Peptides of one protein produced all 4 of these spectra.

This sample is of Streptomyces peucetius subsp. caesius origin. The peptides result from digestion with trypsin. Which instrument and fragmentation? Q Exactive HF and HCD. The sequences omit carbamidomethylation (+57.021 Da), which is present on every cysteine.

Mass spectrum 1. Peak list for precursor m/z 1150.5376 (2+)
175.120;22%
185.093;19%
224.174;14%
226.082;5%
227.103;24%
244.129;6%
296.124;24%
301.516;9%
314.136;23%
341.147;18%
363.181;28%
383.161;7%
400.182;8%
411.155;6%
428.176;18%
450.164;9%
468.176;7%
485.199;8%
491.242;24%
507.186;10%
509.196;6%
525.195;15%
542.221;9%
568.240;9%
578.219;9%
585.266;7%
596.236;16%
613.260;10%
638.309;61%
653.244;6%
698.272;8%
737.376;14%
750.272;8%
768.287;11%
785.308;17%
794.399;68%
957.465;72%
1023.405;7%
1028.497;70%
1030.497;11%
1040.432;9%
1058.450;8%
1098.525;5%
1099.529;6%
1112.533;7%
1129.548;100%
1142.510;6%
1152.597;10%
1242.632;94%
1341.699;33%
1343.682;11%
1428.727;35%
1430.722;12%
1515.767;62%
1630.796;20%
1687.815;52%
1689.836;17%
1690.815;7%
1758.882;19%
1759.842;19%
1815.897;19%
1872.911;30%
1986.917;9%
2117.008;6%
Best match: SPENGGAGDSSVLTAYGVFQGMR (prob. 0.99)
Ions assigned:
mz,ion
175.120,y1+
185.093,b2+
227.103,internal PE
296.124,b3-H2O+
314.136,b3+
341.147,internal PEN
363.181,y3+
400.182,a4+
411.155,b4-NH3+
428.176,b4+
468.176,b5-NH3+
485.199,b5+
491.242,y4+
525.195,b6-NH3+
542.221,b6+
585.266,a7+
596.236,b7-NH3+
613.260,b7+
638.309,y5+
737.376,y6+
768.287,b9-NH3+
785.308,b9+
794.399,y7+
957.465,y8+
1028.497,y9+
1040.432,b12-H2O+
1058.450,b12+
1112.533,y10-NH3+
1129.548,y10+
1242.632,y11+
1341.699,y12+
1428.727,y13+
1515.767,y14+
1630.796,y15+
1687.815,y16+
1815.897,y18+
1872.911,y19+
1986.917,y20+

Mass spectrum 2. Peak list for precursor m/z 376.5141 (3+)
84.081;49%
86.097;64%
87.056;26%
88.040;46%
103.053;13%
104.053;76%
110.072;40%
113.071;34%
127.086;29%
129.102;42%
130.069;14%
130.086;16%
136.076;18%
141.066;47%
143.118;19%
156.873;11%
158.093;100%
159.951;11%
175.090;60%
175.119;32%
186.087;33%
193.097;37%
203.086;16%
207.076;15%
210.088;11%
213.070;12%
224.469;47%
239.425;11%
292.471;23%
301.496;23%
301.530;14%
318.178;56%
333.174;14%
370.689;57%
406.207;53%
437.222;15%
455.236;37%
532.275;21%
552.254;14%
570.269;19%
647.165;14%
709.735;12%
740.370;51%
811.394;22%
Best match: NAMAGLDHGGGK (prob. 0.99)
Ions assigned:
mz,ion
84.081,Imm-K-NH3
86.097,Imm-L/I
87.056,a1+
88.040,Imm-D
104.053,Imm-M
110.072,Imm-H
129.102,y1-H2O+
130.086,y1-NH3+
158.093,a2+
175.090,internal AM-CO
186.087,b2+
203.086,internal AM
318.178,y4+
333.174,y7-H2O++
370.689,y8++
406.207,y9++
455.236,y5+
552.254,y6-H2O+
570.269,y6+
740.370,y8+

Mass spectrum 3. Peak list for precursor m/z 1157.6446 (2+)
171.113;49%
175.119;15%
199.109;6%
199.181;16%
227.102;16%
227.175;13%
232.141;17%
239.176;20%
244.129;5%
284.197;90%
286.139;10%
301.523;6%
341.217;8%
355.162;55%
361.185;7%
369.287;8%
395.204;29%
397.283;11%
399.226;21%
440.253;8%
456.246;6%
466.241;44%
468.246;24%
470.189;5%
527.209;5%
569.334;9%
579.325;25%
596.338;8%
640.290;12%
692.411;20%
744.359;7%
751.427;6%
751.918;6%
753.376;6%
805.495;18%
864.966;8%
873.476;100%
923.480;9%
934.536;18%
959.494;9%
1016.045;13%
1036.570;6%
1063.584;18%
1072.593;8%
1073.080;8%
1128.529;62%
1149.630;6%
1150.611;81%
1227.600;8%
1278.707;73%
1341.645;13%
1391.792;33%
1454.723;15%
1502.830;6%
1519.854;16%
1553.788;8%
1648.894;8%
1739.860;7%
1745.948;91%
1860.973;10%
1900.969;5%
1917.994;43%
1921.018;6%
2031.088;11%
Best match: AVIIGDPEQIKSEELLLAYGR (prob. 0.99)
Ions assigned:
mz,ion
171.113,b2+
175.119,y1+
199.109,internal PE-CO
199.181,internal II-CO
227.102,internal PE
227.175,internal II
232.141,y2+
284.197,b3+
286.139,internal IGD
355.162,internal PEQ
369.287,a4+
395.204,y3+
397.283,b4+
399.226,internal IIGD
466.241,y4+
468.246,internal PEQI
470.189,internal DPEQ
569.334,b6+
579.325,y5+
596.338,internal PEQIK
692.411,y6+
751.427,y13-H2O++
751.918,y13-NH3++
805.495,y7+
864.966,y15-NH3++
873.476,y15++
923.480,b9+
934.536,y8+
959.494,y17++
1016.045,y18++
1036.570,b10+
1063.584,y9+
1072.593,y19++
1150.611,y10+
1278.707,y11+
1391.792,y12+
1502.830,y13-NH3+
1519.854,y13+
1648.894,y14+
1745.948,y15+
1860.973,y16+
1900.969,y17-NH3+
1917.994,y17+
2031.088,y18+
Probably co-isolated: VFNTLGEVLNVPEENANIGER (2+, m/z 1157.59): b3+ 361.185, y10+ 1128.529, y11+ 1227.600, y12+ 1341.645, y13+ 1454.723, y14+ 1553.788, y16+ 1739.860

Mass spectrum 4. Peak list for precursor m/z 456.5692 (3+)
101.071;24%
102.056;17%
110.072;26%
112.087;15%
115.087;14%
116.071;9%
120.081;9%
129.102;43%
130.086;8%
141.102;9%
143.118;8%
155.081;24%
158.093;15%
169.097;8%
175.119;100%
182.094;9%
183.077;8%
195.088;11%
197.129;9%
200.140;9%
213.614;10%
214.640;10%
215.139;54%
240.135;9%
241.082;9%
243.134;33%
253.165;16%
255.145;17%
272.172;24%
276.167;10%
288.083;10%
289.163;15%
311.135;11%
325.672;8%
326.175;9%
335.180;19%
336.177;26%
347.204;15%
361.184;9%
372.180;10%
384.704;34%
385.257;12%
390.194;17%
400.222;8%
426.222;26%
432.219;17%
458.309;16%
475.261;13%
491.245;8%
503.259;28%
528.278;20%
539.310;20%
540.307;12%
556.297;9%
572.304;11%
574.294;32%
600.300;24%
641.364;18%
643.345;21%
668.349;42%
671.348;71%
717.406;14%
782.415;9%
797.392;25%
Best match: AKDDGIPPAAAADR (prob. 0.99)
Ions assigned:
mz,ion
112.087,Imm-R-NH3
158.093,y1-NH3+
175.119,y1+
200.140,b2+
240.135,internal PAA
288.083,internal DDG
336.177,y7++
361.184,y3+
384.704,y8++
390.194,y12+++
432.219,y4+
503.259,y5+
572.304,a6+
574.294,y6+
600.300,b6+
671.348,y7+
Probably co-isolated: IREELPR (2+, m/z 456.77): y2+ 272.172, y3+ 385.257, b4+ 528.278, b5+ 641.364, y5+ 643.345

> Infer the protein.
Valine dehydrogenase (OGH68_17450, A0ABY6IAU2).

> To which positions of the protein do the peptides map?
NAMAGLDHGGGK (80-91), AVIIGDPEQIKSEELLLAYGR (92-112), SPENGGAGDSSVLTAYGVFQGMR (148-170), AKDDGIPPAAAADR (338-351).

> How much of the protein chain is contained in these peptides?
They cover 19% of the protein, 70 of its 363 residues.